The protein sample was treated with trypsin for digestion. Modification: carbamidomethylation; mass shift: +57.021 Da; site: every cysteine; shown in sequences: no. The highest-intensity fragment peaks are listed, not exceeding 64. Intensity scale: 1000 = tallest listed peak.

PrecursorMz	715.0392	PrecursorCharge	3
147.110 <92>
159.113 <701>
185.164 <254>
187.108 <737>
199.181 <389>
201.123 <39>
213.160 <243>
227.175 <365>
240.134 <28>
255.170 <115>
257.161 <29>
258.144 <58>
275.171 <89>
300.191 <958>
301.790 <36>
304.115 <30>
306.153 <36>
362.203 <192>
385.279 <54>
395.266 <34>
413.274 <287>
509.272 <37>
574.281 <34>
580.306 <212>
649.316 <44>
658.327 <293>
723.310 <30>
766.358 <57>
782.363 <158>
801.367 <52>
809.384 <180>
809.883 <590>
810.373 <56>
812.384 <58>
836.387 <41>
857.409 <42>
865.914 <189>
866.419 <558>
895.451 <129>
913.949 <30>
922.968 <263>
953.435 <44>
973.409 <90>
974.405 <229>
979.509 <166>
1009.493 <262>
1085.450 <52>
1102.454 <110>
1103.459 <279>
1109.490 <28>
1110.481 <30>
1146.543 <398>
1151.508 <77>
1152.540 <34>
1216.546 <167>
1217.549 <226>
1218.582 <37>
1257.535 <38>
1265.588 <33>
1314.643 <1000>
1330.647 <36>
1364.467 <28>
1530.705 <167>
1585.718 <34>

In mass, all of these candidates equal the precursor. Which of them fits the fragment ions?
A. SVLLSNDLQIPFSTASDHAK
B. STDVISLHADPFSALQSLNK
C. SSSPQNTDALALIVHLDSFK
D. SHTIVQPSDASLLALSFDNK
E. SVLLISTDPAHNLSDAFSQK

(E)

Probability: 0.99
Marked peaks: {"y1": 147.110, "a2": 159.113, "internal-VL-CO": 185.164, "b2": 187.108, "internal-LL-CO": 199.181, "internal-IS": 201.123, "internal-VL": 213.160, "internal-LL": 227.175, "y2-H2O": 257.161, "y2-NH3": 258.144, "y2": 275.171, "b3": 300.191, "internal-STD": 304.115, "internal-PAH": 306.153, "y3": 362.203, "a4": 385.279, "b4-H2O": 395.266, "b4": 413.274, "y4": 509.272, "y5": 580.306, "y12-NH3++": 649.316, "y7": 782.363, "y15++": 809.384, "y16-NH3++": 857.409, "y16++": 865.914, "y8": 895.451, "y17-NH3++": 913.949, "y9": 1009.493, "y10": 1146.543, "y12": 1314.643, "y14": 1530.705}